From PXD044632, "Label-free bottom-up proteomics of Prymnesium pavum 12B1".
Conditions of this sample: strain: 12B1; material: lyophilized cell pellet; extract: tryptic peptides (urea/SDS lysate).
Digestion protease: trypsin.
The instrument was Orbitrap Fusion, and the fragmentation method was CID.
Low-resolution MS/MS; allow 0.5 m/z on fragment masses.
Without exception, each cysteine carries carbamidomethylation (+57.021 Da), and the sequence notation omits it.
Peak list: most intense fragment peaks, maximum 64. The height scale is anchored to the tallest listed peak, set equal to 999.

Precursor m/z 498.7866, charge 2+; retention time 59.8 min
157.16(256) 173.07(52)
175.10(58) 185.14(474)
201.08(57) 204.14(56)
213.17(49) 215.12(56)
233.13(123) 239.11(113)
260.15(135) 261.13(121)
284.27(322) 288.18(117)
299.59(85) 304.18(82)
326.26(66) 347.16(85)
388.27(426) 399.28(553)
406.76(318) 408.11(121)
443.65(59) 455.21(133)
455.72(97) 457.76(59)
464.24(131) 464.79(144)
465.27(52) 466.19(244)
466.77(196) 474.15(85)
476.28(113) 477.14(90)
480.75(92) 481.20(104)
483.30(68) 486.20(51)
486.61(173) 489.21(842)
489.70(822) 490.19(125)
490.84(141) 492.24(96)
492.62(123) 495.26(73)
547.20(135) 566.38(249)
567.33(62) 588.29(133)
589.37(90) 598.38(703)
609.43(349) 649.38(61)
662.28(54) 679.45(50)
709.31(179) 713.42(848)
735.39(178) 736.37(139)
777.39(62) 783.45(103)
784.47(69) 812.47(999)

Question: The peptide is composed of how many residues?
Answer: The peptide has 10 residues.

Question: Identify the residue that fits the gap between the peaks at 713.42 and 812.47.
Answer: Gap: 99.05 | Match: valine (V) | Residue mass: 99.07

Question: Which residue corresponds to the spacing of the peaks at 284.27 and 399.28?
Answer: They sit 115.01 apart, and that matches aspartate (D) (residue mass 115.03).

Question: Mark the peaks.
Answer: 204.14 [y2 +GK], 388.27 [y4 +PS], 598.38 [y6 +PI], 713.42 [y7 +D], 812.47 [y8 +V], 406.76 [y8++], 185.14 [b2 +AL], 284.27 [b3 +V], 399.28 [b4 +D], 609.43 [b6 +PI], 483.30 [y5-H2O], 157.16 [a2], 489.70 [parent-H2O++]

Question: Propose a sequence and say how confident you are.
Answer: {"ALVDPIPSGK": "99%"}